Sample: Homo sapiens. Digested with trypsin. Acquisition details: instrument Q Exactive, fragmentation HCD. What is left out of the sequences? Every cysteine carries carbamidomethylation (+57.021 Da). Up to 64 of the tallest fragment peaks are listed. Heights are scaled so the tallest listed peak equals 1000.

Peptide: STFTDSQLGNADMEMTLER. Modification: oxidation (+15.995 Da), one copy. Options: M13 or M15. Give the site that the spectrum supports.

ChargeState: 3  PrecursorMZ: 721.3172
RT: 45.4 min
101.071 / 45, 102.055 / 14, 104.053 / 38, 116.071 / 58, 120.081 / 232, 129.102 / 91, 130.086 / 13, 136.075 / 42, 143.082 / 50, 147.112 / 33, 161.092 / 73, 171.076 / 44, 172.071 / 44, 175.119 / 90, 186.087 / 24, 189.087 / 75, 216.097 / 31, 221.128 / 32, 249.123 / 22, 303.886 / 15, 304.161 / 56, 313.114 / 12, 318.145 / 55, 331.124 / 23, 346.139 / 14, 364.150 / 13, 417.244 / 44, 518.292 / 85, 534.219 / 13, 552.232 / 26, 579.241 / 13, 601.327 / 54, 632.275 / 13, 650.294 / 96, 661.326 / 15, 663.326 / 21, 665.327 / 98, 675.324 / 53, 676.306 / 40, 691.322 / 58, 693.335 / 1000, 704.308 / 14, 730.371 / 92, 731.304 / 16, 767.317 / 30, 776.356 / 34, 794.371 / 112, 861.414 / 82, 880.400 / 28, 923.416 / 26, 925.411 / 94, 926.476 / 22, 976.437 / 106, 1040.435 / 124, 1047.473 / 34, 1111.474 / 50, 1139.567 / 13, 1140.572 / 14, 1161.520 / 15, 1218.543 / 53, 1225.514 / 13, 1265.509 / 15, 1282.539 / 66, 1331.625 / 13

The site of modification is M15; the peptide is STFTDSQLGNADMEM(ox)TLER. M15, not M13, is consistent with y5 at 665.327 and y6 at 794.371.

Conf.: 99%
Peak identities:
  175.12 y1 +R
  304.16 y2 +E
  417.24 y3 +L
  518.29 y4 +T
  665.33 y5 +M(ox)
  794.37 y6 +E
  925.41 y7 +M
  1040.44 y8 +D
  1111.47 y9 +A
  1225.51 y10 +N
  1282.54 y11 +G
  189.09 b2 +ST
  552.23 b5 +FTD
  767.32 b7 +SQ
  880.40 b8 +L
  601.33 y5-CH4SO
  730.37 y6-CH4SO
  776.36 y6-H2O
  861.41 y7-CH4SO
  976.44 y8-CH4SO
  1047.47 y9-CH4SO
  1161.52 y10-CH4SO
  1218.54 y11-CH4SO
  1265.51 y11-NH3
  1331.63 y12-CH4SO
  171.08 b2-H2O
  318.15 b3-H2O
  534.22 b5-H2O
  161.09 a2
  313.11 int DSQ-H2O
  331.12 int DSQ
  346.14 int FTD-H2O
  364.15 int FTD
  101.07 imm. Q
  102.06 imm. E
  104.05 imm. M
  120.08 imm. F